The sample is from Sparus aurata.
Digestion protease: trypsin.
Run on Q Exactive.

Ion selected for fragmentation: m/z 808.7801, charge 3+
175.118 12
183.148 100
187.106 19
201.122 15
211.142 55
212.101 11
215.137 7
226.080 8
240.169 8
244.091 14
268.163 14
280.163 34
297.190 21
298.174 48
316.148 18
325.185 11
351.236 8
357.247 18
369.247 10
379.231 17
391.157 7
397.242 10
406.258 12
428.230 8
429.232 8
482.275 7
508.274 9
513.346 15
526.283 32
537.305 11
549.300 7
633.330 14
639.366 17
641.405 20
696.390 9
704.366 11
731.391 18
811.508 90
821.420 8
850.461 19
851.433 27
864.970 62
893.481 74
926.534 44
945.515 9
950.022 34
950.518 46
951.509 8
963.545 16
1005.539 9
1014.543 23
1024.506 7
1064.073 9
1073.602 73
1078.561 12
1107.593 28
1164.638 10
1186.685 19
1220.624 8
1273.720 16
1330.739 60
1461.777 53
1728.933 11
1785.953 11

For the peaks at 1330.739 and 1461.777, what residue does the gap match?
Here the gap is 131.038, a match for methionine (M) with its residue mass of 131.040.

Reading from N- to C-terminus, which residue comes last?
K = lysine.

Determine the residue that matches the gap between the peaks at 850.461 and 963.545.
They sit 113.084 apart, and that matches leucine or isoleucine (L/I) (residue mass 113.084).

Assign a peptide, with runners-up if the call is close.
PLSVELGPGIMGSIFDGIQRPLK
Estimated confidence: almost certain

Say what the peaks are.
a2+ at 183.148; int. SV at 187.106; int. LS at 201.122; b2+ at 211.142; int. GPG at 212.101; int. LGP at 268.163; b3-H2O+ at 280.163; b3+ at 298.174; int. SVE at 316.148; int. LGPG at 325.185; y3+ at 357.247; a4+ at 369.247; b4-H2O+ at 379.231; b4+ at 397.242; y7++ at 406.258; int. LSVE at 429.232; b5-H2O+ at 508.274; y4+ at 513.346; b5+ at 526.283; y9++ at 537.305; b6+ at 639.366; y5+ at 641.405; b7+ at 696.390; y13++ at 731.391; y7+ at 811.508; b9+ at 850.461; y16++ at 864.970; y17++ at 893.481; y8+ at 926.534; y18++ at 950.022; y18++ iso1 at 950.518; b10+ at 963.545; y19-H2O++ at 1005.539; y19++ at 1014.543; y20++ at 1064.073; y9+ at 1073.602; y21++ at 1107.593; y10+ at 1186.685; b13-H2O+ at 1220.624; y11+ at 1273.720; y12+ at 1330.739; y13+ at 1461.777; y16+ at 1728.933; y17+ at 1785.953

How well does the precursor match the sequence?
The expected m/z is 808.7822, making the error -2.5 ppm.

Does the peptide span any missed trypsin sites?
No missed sites.